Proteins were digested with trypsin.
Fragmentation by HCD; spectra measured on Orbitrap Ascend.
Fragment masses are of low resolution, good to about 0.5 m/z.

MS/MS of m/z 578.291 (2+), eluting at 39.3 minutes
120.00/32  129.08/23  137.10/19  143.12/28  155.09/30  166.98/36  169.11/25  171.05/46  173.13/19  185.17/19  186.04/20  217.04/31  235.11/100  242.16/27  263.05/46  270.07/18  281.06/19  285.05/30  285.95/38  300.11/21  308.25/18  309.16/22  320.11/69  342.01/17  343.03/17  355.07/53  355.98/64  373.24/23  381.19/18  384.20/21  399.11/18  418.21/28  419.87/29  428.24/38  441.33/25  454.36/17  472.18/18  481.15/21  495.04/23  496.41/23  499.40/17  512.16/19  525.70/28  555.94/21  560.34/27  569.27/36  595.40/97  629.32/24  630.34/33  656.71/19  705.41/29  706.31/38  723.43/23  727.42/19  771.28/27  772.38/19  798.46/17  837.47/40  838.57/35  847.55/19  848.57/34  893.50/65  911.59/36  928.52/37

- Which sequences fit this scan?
  DFGIQPVEDK(+8.01)
Posterior probability: 99%

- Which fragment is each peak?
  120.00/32 [F immonium]  129.08/23 [unassigned]  137.10/19 [y(1)-H2O]  143.12/28 [unassigned]  155.09/30 [y(1)]  166.98/36 [unassigned]  169.11/25 [unassigned]  171.05/46 [unassigned]  173.13/19 [unassigned]  185.17/19 [unassigned]  186.04/20 [unassigned]  217.04/31 [unassigned]  235.11/100 [a(2)]  242.16/27 [unassigned]  263.05/46 [b(2)]  270.07/18 [y(2)]  281.06/19 [unassigned]  285.05/30 [unassigned]  285.95/38 [unassigned]  300.11/21 [unassigned]  308.25/18 [unassigned]  309.16/22 [unassigned]  320.11/69 [b(3)]  342.01/17 [unassigned]  343.03/17 [unassigned]  355.07/53 [unassigned]  355.98/64 [unassigned]  373.24/23 [unassigned]  381.19/18 [y(3)-H2O]  384.20/21 [unassigned]  399.11/18 [y(3)]  418.21/28 [unassigned]  419.87/29 [unassigned]  428.24/38 [unassigned]  441.33/25 [unassigned]  454.36/17 [unassigned]  472.18/18 [unassigned]  481.15/21 [unassigned]  495.04/23 [unassigned]  496.41/23 [unassigned]  499.40/17 [unassigned]  512.16/19 [unassigned]  525.70/28 [unassigned]  555.94/21 [unassigned]  560.34/27 [unassigned]  569.27/36 [precursor-H2O²⁺]  595.40/97 [y(5)]  629.32/24 [unassigned]  630.34/33 [unassigned]  656.71/19 [unassigned]  705.41/29 [y(6)-H2O]  706.31/38 [unassigned]  723.43/23 [y(6)]  727.42/19 [unassigned]  771.28/27 [unassigned]  772.38/19 [unassigned]  798.46/17 [unassigned]  837.47/40 [unassigned]  838.57/35 [unassigned]  847.55/19 [unassigned]  848.57/34 [unassigned]  893.50/65 [y(8)]  911.59/36 [unassigned]  928.52/37 [unassigned]

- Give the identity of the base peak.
  Ion a(2) is the peak at m/z 235.11: the first 2 residues (DF), charge 1+, minus CO.

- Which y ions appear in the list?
  y1, y2, y3, y5, y6 and y8.

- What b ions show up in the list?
  b2 and b3.